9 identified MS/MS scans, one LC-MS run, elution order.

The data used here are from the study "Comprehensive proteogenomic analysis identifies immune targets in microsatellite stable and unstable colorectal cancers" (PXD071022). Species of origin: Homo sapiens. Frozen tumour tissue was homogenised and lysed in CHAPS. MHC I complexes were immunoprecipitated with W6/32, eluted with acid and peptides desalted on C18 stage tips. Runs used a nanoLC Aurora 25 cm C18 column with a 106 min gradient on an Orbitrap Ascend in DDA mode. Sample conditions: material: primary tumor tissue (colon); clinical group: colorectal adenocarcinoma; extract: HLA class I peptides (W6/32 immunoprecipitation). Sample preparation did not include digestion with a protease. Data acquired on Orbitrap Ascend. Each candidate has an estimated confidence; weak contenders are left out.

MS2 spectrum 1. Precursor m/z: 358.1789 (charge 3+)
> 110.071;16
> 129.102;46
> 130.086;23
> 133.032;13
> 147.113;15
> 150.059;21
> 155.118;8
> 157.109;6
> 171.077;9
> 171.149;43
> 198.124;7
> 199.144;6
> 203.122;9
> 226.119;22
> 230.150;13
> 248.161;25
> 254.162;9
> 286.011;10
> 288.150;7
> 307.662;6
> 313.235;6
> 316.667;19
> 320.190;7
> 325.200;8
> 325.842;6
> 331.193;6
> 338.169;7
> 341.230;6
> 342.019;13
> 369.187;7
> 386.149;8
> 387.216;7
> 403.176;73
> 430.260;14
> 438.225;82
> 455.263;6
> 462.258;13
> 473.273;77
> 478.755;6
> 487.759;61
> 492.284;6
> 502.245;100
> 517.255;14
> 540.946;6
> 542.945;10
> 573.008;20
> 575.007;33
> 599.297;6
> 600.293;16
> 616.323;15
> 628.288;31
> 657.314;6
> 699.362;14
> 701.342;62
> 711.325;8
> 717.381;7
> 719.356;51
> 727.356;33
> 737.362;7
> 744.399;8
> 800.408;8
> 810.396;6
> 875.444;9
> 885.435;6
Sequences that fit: {"RPAHSTSVSM": "probable"}
Precursor error: +1.6 ppm; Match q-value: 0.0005
Peak labels:
> 110.071;16 imm H
> 129.102;46 ?
> 130.086;23 ?
> 133.032;13 ?
> 147.113;15 ?
> 150.059;21 y(1)
> 155.118;8 ?
> 157.109;6 ?
> 171.077;9 ?
> 171.149;43 ?
> 198.124;7 ?
> 199.144;6 ?
> 203.122;9 ?
> 226.119;22 ?
> 230.150;13 ?
> 248.161;25 ?
> 254.162;9 b(2)
> 286.011;10 ?
> 288.150;7 ?
> 307.662;6 ?
> 313.235;6 ?
> 316.667;19 b(6)-H2O²⁺
> 320.190;7 ?
> 325.200;8 b(3)
> 325.842;6 ?
> 331.193;6 ?
> 338.169;7 ?
> 341.230;6 ?
> 342.019;13 ?
> 369.187;7 b(7)²⁺
> 386.149;8 ?
> 387.216;7 ?
> 403.176;73 ?
> 430.260;14 ?
> 438.225;82 ?
> 455.263;6 ?
> 462.258;13 b(4)
> 473.273;77 ?
> 478.755;6 ?
> 487.759;61 ?
> 492.284;6 ?
> 502.245;100 ?
> 517.255;14 ?
> 540.946;6 ?
> 542.945;10 ?
> 573.008;20 ?
> 575.007;33 ?
> 599.297;6 ?
> 600.293;16 ?
> 616.323;15 ?
> 628.288;31 ?
> 657.314;6 ?
> 699.362;14 ?
> 701.342;62 ?
> 711.325;8 ?
> 717.381;7 ?
> 719.356;51 b(7)-H2O
> 727.356;33 ?
> 737.362;7 b(7)
> 744.399;8 ?
> 800.408;8 ?
> 810.396;6 ?
> 875.444;9 ?
> 885.435;6 ?

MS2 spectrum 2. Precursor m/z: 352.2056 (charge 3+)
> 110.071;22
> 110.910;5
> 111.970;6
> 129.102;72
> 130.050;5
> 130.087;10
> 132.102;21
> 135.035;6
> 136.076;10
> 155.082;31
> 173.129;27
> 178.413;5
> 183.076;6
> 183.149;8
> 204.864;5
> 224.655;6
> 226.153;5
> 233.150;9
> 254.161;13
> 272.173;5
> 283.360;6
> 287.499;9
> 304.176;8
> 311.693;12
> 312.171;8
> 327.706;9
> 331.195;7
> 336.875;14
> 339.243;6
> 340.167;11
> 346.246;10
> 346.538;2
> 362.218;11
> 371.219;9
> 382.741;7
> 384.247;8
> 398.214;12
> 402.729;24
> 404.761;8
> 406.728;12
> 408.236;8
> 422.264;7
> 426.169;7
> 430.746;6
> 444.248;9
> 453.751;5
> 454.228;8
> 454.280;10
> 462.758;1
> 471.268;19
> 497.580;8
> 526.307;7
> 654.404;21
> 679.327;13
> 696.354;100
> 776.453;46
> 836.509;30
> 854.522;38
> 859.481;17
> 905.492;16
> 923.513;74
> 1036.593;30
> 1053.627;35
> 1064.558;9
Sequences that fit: {"EASLKRHTL": "secure"}
Precursor error: +1.8 ppm; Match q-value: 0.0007
Peak labels:
> 110.071;22 imm H
> 110.910;5 ?
> 111.970;6 ?
> 129.102;72 ?
> 130.050;5 ?
> 130.087;10 ?
> 132.102;21 y(1)
> 135.035;6 ?
> 136.076;10 ?
> 155.082;31 ?
> 173.129;27 ?
> 178.413;5 ?
> 183.076;6 b(2)-H2O
> 183.149;8 ?
> 204.864;5 ?
> 224.655;6 ?
> 226.153;5 ?
> 233.150;9 y(2)
> 254.161;13 ?
> 272.173;5 ?
> 283.360;6 ?
> 287.499;9 ?
> 304.176;8 ?
> 311.693;12 ?
> 312.171;8 ?
> 327.706;9 y(5)²⁺
> 331.195;7 ?
> 336.875;14 ?
> 339.243;6 ?
> 340.167;11 ?
> 346.246;10 ?
> 346.538;2 ?
> 362.218;11 ?
> 371.219;9 ?
> 382.741;7 ?
> 384.247;8 y(6)²⁺
> 398.214;12 ?
> 402.729;24 b(7)-H2O²⁺
> 404.761;8 ?
> 406.728;12 ?
> 408.236;8 ?
> 422.264;7 int KRH
> 426.169;7 ?
> 430.746;6 ?
> 444.248;9 ?
> 453.751;5 ?
> 454.228;8 ?
> 454.280;10 y(8)-H2O²⁺
> 462.758;1 ?
> 471.268;19 ?
> 497.580;8 ?
> 526.307;7 y(4)
> 654.404;21 y(5)
> 679.327;13 ?
> 696.354;100 ?
> 776.453;46 ?
> 836.509;30 y(7)-H2O
> 854.522;38 y(7)
> 859.481;17 ?
> 905.492;16 b(8)-H2O
> 923.513;74 b(8)
> 1036.593;30 ?
> 1053.627;35 ?
> 1064.558;9 ?

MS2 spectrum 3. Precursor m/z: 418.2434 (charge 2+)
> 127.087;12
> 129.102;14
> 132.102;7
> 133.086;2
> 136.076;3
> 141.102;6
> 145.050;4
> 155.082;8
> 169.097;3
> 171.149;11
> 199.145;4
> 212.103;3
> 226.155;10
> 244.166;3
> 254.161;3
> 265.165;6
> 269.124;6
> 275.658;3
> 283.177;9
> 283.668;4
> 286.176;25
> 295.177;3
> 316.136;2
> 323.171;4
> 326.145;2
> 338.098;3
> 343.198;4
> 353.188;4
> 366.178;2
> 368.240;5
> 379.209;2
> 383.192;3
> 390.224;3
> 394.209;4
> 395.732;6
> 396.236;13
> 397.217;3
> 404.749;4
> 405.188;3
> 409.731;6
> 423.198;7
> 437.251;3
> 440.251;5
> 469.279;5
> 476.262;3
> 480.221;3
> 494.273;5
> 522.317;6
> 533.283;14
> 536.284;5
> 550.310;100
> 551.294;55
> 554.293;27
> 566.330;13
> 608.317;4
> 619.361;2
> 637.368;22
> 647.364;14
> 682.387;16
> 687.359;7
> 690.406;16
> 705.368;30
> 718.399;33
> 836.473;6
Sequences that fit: {"RPAAPGPAV": "secure"}
Precursor error: +1.3 ppm; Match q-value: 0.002
Peak labels:
> 127.087;12 ?
> 129.102;14 ?
> 132.102;7 ?
> 133.086;2 ?
> 136.076;3 ?
> 141.102;6 ?
> 145.050;4 ?
> 155.082;8 ?
> 169.097;3 ?
> 171.149;11 ?
> 199.145;4 ?
> 212.103;3 ?
> 226.155;10 ?
> 244.166;3 ?
> 254.161;3 b(2)
> 265.165;6 ?
> 269.124;6 ?
> 275.658;3 b(6)²⁺
> 283.177;9 ?
> 283.668;4 ?
> 286.176;25 y(3)
> 295.177;3 ?
> 316.136;2 ?
> 323.171;4 int APGP
> 326.145;2 ?
> 338.098;3 ?
> 343.198;4 y(4)
> 353.188;4 ?
> 366.178;2 ?
> 368.240;5 a(4)
> 379.209;2 b(4)-NH3
> 383.192;3 ?
> 390.224;3 ?
> 394.209;4 int PAAPG
> 395.732;6 ?
> 396.236;13 b(4)
> 397.217;3 ?
> 404.749;4 ?
> 405.188;3 ?
> 409.731;6 prec-NH3²⁺
> 423.198;7 ?
> 437.251;3 ?
> 440.251;5 y(5)
> 469.279;5 ?
> 476.262;3 b(5)-NH3
> 480.221;3 ?
> 494.273;5 ?
> 522.317;6 a(6)
> 533.283;14 b(6)-NH3
> 536.284;5 ?
> 550.310;100 b(6)
> 551.294;55 ?
> 554.293;27 ?
> 566.330;13 ?
> 608.317;4 ?
> 619.361;2 ?
> 637.368;22 ?
> 647.364;14 b(7)
> 682.387;16 ?
> 687.359;7 ?
> 690.406;16 a(8)
> 705.368;30 ?
> 718.399;33 b(8)
> 836.473;6 ?

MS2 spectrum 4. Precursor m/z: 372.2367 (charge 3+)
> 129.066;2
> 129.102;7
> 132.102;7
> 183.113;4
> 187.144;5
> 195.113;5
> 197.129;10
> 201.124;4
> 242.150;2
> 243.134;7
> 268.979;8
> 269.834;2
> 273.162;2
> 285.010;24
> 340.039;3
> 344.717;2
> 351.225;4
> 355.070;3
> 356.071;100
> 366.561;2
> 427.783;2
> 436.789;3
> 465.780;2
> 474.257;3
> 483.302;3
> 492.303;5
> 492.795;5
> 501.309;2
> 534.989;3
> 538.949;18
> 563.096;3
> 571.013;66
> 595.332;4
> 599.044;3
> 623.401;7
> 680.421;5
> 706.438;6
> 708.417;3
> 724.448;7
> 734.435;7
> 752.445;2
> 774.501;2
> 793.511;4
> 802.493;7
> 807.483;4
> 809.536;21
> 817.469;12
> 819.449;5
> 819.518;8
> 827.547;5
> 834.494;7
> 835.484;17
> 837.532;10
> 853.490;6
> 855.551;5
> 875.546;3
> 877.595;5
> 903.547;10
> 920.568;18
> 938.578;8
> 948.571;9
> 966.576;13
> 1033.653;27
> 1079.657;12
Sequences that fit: {"EVRKKTLQL": "probable"}
Precursor error: +1.1 ppm; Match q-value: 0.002
Peak labels:
> 129.066;2 ?
> 129.102;7 ?
> 132.102;7 y(1)
> 183.113;4 ?
> 187.144;5 ?
> 195.113;5 ?
> 197.129;10 ?
> 201.124;4 a(2)
> 242.150;2 y(2)-H2O
> 243.134;7 y(2)-NH3
> 268.979;8 ?
> 269.834;2 ?
> 273.162;2 ?
> 285.010;24 ?
> 340.039;3 ?
> 344.717;2 ?
> 351.225;4 ?
> 355.070;3 ?
> 356.071;100 ?
> 366.561;2 prec-NH3³⁺
> 427.783;2 ?
> 436.789;3 ?
> 465.780;2 ?
> 474.257;3 ?
> 483.302;3 b(8)-H2O²⁺
> 492.303;5 b(8)²⁺
> 492.795;5 ?
> 501.309;2 ?
> 534.989;3 ?
> 538.949;18 ?
> 563.096;3 ?
> 571.013;66 ?
> 595.332;4 ?
> 599.044;3 ?
> 623.401;7 b(5)-H2O
> 680.421;5 ?
> 706.438;6 ?
> 708.417;3 ?
> 724.448;7 b(6)-H2O
> 734.435;7 ?
> 752.445;2 ?
> 774.501;2 ?
> 793.511;4 ?
> 802.493;7 ?
> 807.483;4 ?
> 809.536;21 ?
> 817.469;12 ?
> 819.449;5 ?
> 819.518;8 ?
> 827.547;5 a(7)
> 834.494;7 ?
> 835.484;17 ?
> 837.532;10 b(7)-H2O
> 853.490;6 ?
> 855.551;5 b(7)
> 875.546;3 ?
> 877.595;5 ?
> 903.547;10 ?
> 920.568;18 ?
> 938.578;8 ?
> 948.571;9 ?
> 966.576;13 b(8)-NH3
> 1033.653;27 ?
> 1079.657;12 ?

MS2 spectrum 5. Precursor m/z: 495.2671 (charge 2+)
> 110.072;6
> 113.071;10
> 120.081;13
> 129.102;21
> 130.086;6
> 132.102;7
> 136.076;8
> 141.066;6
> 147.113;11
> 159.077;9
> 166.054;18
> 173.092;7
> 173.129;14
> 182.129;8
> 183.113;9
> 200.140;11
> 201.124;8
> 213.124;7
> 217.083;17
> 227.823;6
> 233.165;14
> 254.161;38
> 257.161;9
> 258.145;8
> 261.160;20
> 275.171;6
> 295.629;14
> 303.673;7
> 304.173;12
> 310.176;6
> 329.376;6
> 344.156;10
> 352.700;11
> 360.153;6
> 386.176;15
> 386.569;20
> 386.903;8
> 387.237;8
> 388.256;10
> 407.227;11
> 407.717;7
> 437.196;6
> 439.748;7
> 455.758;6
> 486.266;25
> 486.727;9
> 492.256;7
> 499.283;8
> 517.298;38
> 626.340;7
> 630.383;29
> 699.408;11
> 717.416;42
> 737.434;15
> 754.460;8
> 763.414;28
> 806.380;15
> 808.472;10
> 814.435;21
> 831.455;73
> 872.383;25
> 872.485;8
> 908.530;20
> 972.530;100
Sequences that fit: {"GTNSLELQK": "secure"}
Precursor error: +0.7 ppm; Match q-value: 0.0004
Peak labels:
> 110.072;6 ?
> 113.071;10 ?
> 120.081;13 ?
> 129.102;21 y(1)-H2O
> 130.086;6 y(1)-NH3
> 132.102;7 ?
> 136.076;8 ?
> 141.066;6 b(2)-H2O
> 147.113;11 y(1)
> 159.077;9 b(2)
> 166.054;18 ?
> 173.092;7 ?
> 173.129;14 ?
> 182.129;8 ?
> 183.113;9 ?
> 200.140;11 ?
> 201.124;8 ?
> 213.124;7 ?
> 217.083;17 ?
> 227.823;6 ?
> 233.165;14 ?
> 254.161;38 ?
> 257.161;9 y(2)-H2O
> 258.145;8 y(2)-NH3
> 261.160;20 ?
> 275.171;6 y(2)
> 295.629;14 ?
> 303.673;7 ?
> 304.173;12 ?
> 310.176;6 ?
> 329.376;6 ?
> 344.156;10 ?
> 352.700;11 ?
> 360.153;6 b(4)
> 386.176;15 ?
> 386.569;20 ?
> 386.903;8 ?
> 387.237;8 ?
> 388.256;10 y(3)
> 407.227;11 y(7)-H2O²⁺
> 407.717;7 y(7)-NH3²⁺
> 437.196;6 ?
> 439.748;7 ?
> 455.758;6 ?
> 486.266;25 prec-H2O²⁺
> 486.727;9 ?
> 492.256;7 ?
> 499.283;8 ?
> 517.298;38 y(4)
> 626.340;7 ?
> 630.383;29 y(5)
> 699.408;11 y(6)-H2O
> 717.416;42 y(6)
> 737.434;15 ?
> 754.460;8 ?
> 763.414;28 ?
> 806.380;15 ?
> 808.472;10 ?
> 814.435;21 y(7)-NH3
> 831.455;73 y(7)
> 872.383;25 ?
> 872.485;8 ?
> 908.530;20 ?
> 972.530;100 ?

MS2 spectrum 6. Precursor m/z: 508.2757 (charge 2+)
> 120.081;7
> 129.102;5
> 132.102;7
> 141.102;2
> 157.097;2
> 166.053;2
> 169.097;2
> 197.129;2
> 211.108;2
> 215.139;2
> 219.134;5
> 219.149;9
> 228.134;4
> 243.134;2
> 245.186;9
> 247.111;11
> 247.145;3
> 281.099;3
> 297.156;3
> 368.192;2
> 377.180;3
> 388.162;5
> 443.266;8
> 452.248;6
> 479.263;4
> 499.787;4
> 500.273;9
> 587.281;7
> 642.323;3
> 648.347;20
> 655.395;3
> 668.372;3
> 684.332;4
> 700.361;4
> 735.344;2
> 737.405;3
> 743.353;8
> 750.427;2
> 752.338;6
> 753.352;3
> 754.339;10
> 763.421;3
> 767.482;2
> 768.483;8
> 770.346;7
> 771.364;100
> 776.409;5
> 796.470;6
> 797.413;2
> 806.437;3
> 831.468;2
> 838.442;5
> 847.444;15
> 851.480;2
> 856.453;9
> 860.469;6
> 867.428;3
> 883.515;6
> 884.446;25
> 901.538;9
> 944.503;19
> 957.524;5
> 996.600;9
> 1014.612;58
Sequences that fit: {"SPKQGSGEIL": "probable"}
Precursor error: +2.2 ppm; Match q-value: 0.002
Peak labels:
> 120.081;7 ?
> 129.102;5 ?
> 132.102;7 y(1)
> 141.102;2 ?
> 157.097;2 a(2)
> 166.053;2 ?
> 169.097;2 ?
> 197.129;2 ?
> 211.108;2 ?
> 215.139;2 ?
> 219.134;5 ?
> 219.149;9 ?
> 228.134;4 ?
> 243.134;2 ?
> 245.186;9 y(2)
> 247.111;11 ?
> 247.145;3 ?
> 281.099;3 ?
> 297.156;3 ?
> 368.192;2 ?
> 377.180;3 b(8)-H2O²⁺
> 388.162;5 ?
> 443.266;8 ?
> 452.248;6 ?
> 479.263;4 ?
> 499.787;4 ?
> 500.273;9 y(5)-H2O
> 587.281;7 ?
> 642.323;3 b(7)
> 648.347;20 ?
> 655.395;3 ?
> 668.372;3 ?
> 684.332;4 ?
> 700.361;4 ?
> 735.344;2 ?
> 737.405;3 ?
> 743.353;8 ?
> 750.427;2 ?
> 752.338;6 ?
> 753.352;3 b(8)-H2O
> 754.339;10 b(8)-NH3
> 763.421;3 ?
> 767.482;2 ?
> 768.483;8 ?
> 770.346;7 ?
> 771.364;100 b(8)
> 776.409;5 ?
> 796.470;6 ?
> 797.413;2 ?
> 806.437;3 ?
> 831.468;2 ?
> 838.442;5 ?
> 847.444;15 ?
> 851.480;2 ?
> 856.453;9 a(9)
> 860.469;6 ?
> 867.428;3 b(9)-NH3
> 883.515;6 ?
> 884.446;25 b(9)
> 901.538;9 ?
> 944.503;19 ?
> 957.524;5 ?
> 996.600;9 ?
> 1014.612;58 ?

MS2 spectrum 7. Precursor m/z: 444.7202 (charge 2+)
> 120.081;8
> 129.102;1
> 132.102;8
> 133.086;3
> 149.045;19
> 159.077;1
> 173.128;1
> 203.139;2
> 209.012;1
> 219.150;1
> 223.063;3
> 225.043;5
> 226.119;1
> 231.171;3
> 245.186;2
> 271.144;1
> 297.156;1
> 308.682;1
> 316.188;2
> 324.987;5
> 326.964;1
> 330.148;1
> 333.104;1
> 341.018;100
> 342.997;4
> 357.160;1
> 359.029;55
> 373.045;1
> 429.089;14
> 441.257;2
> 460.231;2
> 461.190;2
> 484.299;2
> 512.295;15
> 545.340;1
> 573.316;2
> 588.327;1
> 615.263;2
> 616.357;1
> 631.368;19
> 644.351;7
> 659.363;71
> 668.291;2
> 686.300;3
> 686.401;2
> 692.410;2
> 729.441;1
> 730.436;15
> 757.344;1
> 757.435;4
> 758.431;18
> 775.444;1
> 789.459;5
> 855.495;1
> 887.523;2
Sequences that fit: {"MPMTPGAAL": "probable"}
Precursor error: +1.5 ppm; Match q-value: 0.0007
Peak labels:
> 120.081;8 ?
> 129.102;1 ?
> 132.102;8 y(1)
> 133.086;3 ?
> 149.045;19 ?
> 159.077;1 ?
> 173.128;1 ?
> 203.139;2 y(2)
> 209.012;1 ?
> 219.150;1 ?
> 223.063;3 ?
> 225.043;5 ?
> 226.119;1 ?
> 231.171;3 ?
> 245.186;2 ?
> 271.144;1 ?
> 297.156;1 ?
> 308.682;1 ?
> 316.188;2 ?
> 324.987;5 ?
> 326.964;1 ?
> 330.148;1 ?
> 333.104;1 ?
> 341.018;100 ?
> 342.997;4 ?
> 357.160;1 ?
> 359.029;55 ?
> 373.045;1 ?
> 429.089;14 ?
> 441.257;2 ?
> 460.231;2 ?
> 461.190;2 b(4)
> 484.299;2 ?
> 512.295;15 ?
> 545.340;1 ?
> 573.316;2 ?
> 588.327;1 ?
> 615.263;2 b(6)
> 616.357;1 ?
> 631.368;19 ?
> 644.351;7 ?
> 659.363;71 ?
> 668.291;2 b(7)-H2O
> 686.300;3 b(7)
> 686.401;2 ?
> 692.410;2 ?
> 729.441;1 ?
> 730.436;15 ?
> 757.344;1 b(8)
> 757.435;4 ?
> 758.431;18 ?
> 775.444;1 ?
> 789.459;5 ?
> 855.495;1 ?
> 887.523;2 ?

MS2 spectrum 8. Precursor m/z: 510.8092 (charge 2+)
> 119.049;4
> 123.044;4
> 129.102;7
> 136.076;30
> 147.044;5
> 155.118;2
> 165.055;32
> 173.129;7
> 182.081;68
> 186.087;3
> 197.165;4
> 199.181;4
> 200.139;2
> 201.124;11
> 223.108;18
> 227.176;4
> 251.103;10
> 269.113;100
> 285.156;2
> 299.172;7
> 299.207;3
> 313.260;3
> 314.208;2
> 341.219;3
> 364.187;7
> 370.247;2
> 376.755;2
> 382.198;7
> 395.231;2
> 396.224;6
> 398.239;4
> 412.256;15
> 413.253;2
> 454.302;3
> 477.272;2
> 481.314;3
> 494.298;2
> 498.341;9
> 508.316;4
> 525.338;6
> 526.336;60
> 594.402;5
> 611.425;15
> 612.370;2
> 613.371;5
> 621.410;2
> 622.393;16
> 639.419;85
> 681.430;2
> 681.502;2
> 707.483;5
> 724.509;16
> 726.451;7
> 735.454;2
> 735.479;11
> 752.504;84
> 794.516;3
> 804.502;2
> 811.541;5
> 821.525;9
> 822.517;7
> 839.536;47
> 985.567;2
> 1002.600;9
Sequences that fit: {"KVANIILSY": "secure"}
Precursor error: +2.3 ppm; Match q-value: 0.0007
Peak labels:
> 119.049;4 ?
> 123.044;4 ?
> 129.102;7 ?
> 136.076;30 imm Y
> 147.044;5 ?
> 155.118;2 ?
> 165.055;32 ?
> 173.129;7 int LS-CO
> 182.081;68 y(1)
> 186.087;3 int AN
> 197.165;4 ?
> 199.181;4 int II-CO
> 200.139;2 ?
> 201.124;11 int LS
> 223.108;18 ?
> 227.176;4 int II
> 251.103;10 y(2)-H2O
> 269.113;100 y(2)
> 285.156;2 int VAN
> 299.172;7 int ANI
> 299.207;3 b(3)
> 313.260;3 ?
> 314.208;2 int ILS
> 341.219;3 int NII
> 364.187;7 y(3)-H2O
> 370.247;2 ?
> 376.755;2 b(7)²⁺
> 382.198;7 y(3)
> 395.231;2 ?
> 396.224;6 b(4)-NH3
> 398.239;4 int VANI
> 412.256;15 int ANII
> 413.253;2 b(4)
> 454.302;3 int NIIL
> 477.272;2 y(4)-H2O
> 481.314;3 ?
> 494.298;2 ?
> 498.341;9 a(5)
> 508.316;4 ?
> 525.338;6 ?
> 526.336;60 b(5)
> 594.402;5 ?
> 611.425;15 a(6)
> 612.370;2 ?
> 613.371;5 ?
> 621.410;2 b(6)-H2O
> 622.393;16 b(6)-NH3
> 639.419;85 b(6)
> 681.430;2 ?
> 681.502;2 ?
> 707.483;5 ?
> 724.509;16 a(7)
> 726.451;7 ?
> 735.454;2 ?
> 735.479;11 b(7)-NH3
> 752.504;84 b(7)
> 794.516;3 ?
> 804.502;2 ?
> 811.541;5 a(8)
> 821.525;9 b(8)-H2O
> 822.517;7 b(8)-NH3
> 839.536;47 b(8)
> 985.567;2 ?
> 1002.600;9 ?

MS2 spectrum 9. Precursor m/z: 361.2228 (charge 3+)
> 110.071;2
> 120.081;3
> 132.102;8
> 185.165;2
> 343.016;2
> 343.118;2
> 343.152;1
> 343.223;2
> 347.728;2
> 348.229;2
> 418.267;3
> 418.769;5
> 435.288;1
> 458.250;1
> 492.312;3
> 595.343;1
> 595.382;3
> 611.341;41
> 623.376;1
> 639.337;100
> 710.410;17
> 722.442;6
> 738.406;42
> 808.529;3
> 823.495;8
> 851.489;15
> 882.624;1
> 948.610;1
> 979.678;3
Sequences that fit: {"FRTPHVLVL": "secure"}
Precursor error: +2.0 ppm; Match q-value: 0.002
Peak labels:
> 110.071;2 imm H
> 120.081;3 imm F
> 132.102;8 y(1)
> 185.165;2 ?
> 343.016;2 ?
> 343.118;2 ?
> 343.152;1 ?
> 343.223;2 ?
> 347.728;2 ?
> 348.229;2 ?
> 418.267;3 ?
> 418.769;5 ?
> 435.288;1 ?
> 458.250;1 ?
> 492.312;3 ?
> 595.343;1 ?
> 595.382;3 ?
> 611.341;41 a(5)
> 623.376;1 ?
> 639.337;100 b(5)
> 710.410;17 a(6)
> 722.442;6 ?
> 738.406;42 b(6)
> 808.529;3 ?
> 823.495;8 a(7)
> 851.489;15 b(7)
> 882.624;1 ?
> 948.610;1 ?
> 979.678;3 ?